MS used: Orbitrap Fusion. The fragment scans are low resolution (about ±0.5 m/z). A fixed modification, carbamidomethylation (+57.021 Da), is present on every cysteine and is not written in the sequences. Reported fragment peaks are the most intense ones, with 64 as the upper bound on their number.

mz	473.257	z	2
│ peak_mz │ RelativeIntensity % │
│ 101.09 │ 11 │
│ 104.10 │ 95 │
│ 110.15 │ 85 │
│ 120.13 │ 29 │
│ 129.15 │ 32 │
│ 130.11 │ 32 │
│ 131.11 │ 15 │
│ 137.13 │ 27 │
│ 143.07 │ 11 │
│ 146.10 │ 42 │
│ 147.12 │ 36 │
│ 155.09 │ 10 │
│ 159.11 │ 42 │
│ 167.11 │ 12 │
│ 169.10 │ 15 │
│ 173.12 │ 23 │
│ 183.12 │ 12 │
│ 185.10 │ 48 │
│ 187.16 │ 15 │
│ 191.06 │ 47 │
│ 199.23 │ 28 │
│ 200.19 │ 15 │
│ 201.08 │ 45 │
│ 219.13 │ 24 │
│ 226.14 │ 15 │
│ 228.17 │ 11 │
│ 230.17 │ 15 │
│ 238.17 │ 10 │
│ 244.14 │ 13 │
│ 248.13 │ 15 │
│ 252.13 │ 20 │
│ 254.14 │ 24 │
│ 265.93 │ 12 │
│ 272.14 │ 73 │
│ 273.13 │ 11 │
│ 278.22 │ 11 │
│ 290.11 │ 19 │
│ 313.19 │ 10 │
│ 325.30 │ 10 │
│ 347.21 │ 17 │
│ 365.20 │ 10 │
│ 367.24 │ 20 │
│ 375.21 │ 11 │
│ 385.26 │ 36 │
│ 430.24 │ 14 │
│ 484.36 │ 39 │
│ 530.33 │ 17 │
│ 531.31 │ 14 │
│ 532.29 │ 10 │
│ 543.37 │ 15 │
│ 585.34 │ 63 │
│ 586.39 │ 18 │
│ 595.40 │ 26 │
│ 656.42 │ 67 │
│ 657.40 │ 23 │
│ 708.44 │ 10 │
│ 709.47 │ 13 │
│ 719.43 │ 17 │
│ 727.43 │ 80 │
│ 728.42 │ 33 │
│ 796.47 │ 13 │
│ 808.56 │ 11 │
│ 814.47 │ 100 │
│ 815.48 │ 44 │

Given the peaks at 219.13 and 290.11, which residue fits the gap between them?
Observed 70.98, residue mass 71.04, matched to alanine (A).

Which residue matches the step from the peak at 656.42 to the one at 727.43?
For a gap of 71.01, the match is alanine (A), with residue mass 71.04.

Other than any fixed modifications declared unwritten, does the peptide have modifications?
Yes. To be listed: a heavy SILAC label on R9.

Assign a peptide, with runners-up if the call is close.
  MSAATVLSR[+10.0083] (confidence 99%)

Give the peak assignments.
185.10: y1 | 272.14: y2 | 385.26: y3 | 484.36: y4 | 585.34: y5 | 656.42: y6 | 727.43: y7 | 814.47: y8 | 219.13: b2 | 290.11: b3 | 167.11: y1-H2O | 254.14: y2-H2O | 367.24: y3-H2O | 709.47: y7-H2O | 796.47: y8-H2O | 201.08: b2-H2O | 191.06: a2 | 586.39: y5 isotope | 657.40: y6 isotope | 728.42: y7 isotope | 815.48: y8 isotope

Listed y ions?
y1, y2, y3, y4, y5, y6, y7 and y8.

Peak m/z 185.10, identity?
m/z: 185.10 | Ion: y1 | Description: the last residue (R), charge 1+

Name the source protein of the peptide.
Transcriptional repressor p66-alpha (GATAD2A, Q86YP4), residues 404 to 412.

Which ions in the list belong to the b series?
b2 and b3.